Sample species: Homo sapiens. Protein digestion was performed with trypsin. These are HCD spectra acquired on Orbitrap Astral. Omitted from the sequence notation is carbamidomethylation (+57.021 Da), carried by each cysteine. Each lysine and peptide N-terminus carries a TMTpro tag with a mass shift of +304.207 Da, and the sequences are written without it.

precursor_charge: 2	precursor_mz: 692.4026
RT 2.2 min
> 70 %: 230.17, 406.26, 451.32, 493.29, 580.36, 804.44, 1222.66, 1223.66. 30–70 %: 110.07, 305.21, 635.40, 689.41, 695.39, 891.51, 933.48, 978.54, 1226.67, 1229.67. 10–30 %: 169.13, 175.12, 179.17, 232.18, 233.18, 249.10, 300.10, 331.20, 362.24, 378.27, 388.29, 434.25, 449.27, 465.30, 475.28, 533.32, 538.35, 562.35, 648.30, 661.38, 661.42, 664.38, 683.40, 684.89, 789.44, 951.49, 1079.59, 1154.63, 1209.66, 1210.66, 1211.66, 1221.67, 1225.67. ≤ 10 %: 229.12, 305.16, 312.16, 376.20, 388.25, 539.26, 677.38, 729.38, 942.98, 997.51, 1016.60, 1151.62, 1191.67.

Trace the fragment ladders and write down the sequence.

The precursor appears at m/z 692.4026 with charge 2+; its neutral mass is 1382.791 Da.

The y-ion series, read from the C-terminus, with a start of 19.018 (water plus a proton):
y1 451.32: +432.30 = K(+304.21)
y2 580.36: +129.04 = E
y3 695.39: +115.03 = D
y5 891.51: +196.12 = a gap that fits P + V (order open)
y6 978.54: +87.03 = S
Mass difference, last y ion to MH+: 405.26 = T with the terminal +304.21

b series, N-terminal end first, starting from the mass of a proton (1.007):
b1 406.26: +405.25 = T with the terminal +304.21
b2 493.29: +87.03 = S
b4 689.41: +196.12 = a gap that fits P + V (order open)
b5 804.44: +115.03 = D
b6 933.48: +129.04 = E
MH+ less water exceeds the last b ion by 432.31, corresponding to K(+304.21)

From these steps alone: TS<196.12>DEK.

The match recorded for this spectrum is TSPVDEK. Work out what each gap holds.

PV accounts for the 196.12 gap (calc. 196.121).
Total: 1382.790 Da calculated, 1382.791 Da from the precursor.

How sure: 0.98
What each peak is:
- tag ion, 305.21
- internal-PVD, 312.16
- a1, 378.27
- b1, 406.26
- y1, 451.32
- a2, 465.30
- b2-H2O, 475.28
- b2, 493.29
- a3, 562.35
- y2, 580.36
- a4, 661.42
- y3-H2O, 677.38
- prec-H2O++, 683.40
- b4, 689.41
- y3, 695.39
- b5, 804.44
- y5, 891.51
- b6, 933.48
- y6, 978.54